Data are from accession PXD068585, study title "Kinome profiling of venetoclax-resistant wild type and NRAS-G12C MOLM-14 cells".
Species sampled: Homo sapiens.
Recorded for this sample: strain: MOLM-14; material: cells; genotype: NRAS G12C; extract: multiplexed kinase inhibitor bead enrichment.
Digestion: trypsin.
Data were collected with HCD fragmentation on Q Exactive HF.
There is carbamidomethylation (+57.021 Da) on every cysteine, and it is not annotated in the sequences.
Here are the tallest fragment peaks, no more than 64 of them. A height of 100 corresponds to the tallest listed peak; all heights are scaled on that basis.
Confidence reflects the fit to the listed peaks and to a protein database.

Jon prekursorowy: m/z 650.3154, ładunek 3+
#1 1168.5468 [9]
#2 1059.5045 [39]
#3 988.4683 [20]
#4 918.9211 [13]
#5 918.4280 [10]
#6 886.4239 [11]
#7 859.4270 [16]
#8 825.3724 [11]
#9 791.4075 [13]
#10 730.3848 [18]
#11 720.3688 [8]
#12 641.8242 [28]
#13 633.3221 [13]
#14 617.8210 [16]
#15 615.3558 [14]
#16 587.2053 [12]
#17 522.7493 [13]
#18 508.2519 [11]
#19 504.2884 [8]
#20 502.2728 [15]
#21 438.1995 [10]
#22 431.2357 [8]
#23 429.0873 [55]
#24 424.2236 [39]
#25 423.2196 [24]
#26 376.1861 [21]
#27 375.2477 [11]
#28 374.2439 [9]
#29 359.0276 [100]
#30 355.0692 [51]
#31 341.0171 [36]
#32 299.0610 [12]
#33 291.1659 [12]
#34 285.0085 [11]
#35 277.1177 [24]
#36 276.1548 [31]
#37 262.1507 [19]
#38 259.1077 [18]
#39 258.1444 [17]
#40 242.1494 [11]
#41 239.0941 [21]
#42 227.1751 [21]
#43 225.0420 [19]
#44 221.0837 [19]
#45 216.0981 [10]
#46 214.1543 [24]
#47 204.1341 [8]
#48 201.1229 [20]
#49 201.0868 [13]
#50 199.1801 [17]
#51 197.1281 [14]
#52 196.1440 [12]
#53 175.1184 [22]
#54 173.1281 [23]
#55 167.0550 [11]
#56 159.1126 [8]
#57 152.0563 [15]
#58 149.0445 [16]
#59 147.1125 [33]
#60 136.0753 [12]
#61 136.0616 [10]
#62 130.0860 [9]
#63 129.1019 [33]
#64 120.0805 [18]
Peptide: ISVTNEHSESTLNVM(ox)SGK
Est. probability: 0.90
PTMs: oxidation on M15; Error: +1.8 ppm; Intensity explained: 18%; Bond coverage: 8 of 17; Organism: Homo sapiens; Observed mass: 1947.924 Da
Assigned peaks: {"y1-H2O": 129.1019, "y1-NH3": 130.0860, "y1": 147.1125, "a2": 173.1281, "b2": 201.1229, "y2": 204.1341, "y3": 291.1659, "y8-H2O²⁺": 424.2236, "y4": 438.1995, "y15²⁺": 825.3724, "y17-CH4SO²⁺": 886.4239, "y17²⁺": 918.4280, "y11": 1168.5468}